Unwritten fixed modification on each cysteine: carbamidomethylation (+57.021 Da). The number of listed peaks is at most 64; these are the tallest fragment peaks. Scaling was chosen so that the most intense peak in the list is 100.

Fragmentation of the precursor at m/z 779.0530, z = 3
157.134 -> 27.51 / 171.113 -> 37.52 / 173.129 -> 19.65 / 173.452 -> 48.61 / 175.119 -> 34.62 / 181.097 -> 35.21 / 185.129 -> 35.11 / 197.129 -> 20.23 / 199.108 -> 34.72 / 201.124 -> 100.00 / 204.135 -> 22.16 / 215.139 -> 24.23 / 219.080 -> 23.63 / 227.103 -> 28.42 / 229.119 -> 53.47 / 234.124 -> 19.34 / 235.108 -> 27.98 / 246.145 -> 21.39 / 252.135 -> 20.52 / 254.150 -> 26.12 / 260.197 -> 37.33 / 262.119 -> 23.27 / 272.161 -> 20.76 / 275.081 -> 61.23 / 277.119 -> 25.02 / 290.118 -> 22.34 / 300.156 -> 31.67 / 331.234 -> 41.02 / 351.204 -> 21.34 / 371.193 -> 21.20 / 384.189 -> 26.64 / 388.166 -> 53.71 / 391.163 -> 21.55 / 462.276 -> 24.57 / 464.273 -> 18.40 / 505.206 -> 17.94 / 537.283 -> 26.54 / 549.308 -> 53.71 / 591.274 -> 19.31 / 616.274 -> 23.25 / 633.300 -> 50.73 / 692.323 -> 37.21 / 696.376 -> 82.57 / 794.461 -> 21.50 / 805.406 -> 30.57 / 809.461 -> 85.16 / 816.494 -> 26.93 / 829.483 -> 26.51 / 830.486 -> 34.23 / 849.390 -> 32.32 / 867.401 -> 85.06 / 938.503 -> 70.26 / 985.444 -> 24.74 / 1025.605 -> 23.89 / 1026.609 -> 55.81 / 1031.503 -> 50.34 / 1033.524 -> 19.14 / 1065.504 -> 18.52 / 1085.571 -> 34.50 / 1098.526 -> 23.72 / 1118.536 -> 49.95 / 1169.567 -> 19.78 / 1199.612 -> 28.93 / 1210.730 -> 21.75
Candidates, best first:
  KFN(+0.98)GANFSPTANFELFSMALK (confidence 80%)
  KFNGAN(+0.98)FSPTANFELFSMALK (confidence 15%)
These differ only in where the modification sits.
Protein: Uridine phosphorylase (deoD, D5RD99)
Residues: 125-145
Organism: Fusobacterium nucleatum
Measured neutral mass: 2334.137 Da
Fragment matches (first sequence): y2 260.197 | SMA internal 290.118 | y3 331.234 | PTAN internal 384.189 | NFE internal 391.163 | y4 462.276 | y5 549.308 | b6-NH3 616.274 | b6 633.300 | y6 696.376 | y7 809.461 | b8-H2O 849.390 | b8 867.401 | y8 938.503 | b10 1065.504 | y9 1085.571 | b11-H2O 1118.536 | y10 1199.612

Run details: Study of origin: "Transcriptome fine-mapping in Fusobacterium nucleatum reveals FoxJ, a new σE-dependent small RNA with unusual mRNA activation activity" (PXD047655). Sampled organism(s): Fusobacterium nucleatum subsp. nucleatum ATCC 23726. Sample conditions: strain: ATCC 23726; material: cells; genome: NZ_CP028109.1. Proteolysis: trypsin. MS2 spectra: HCD, acquired on Orbitrap Fusion.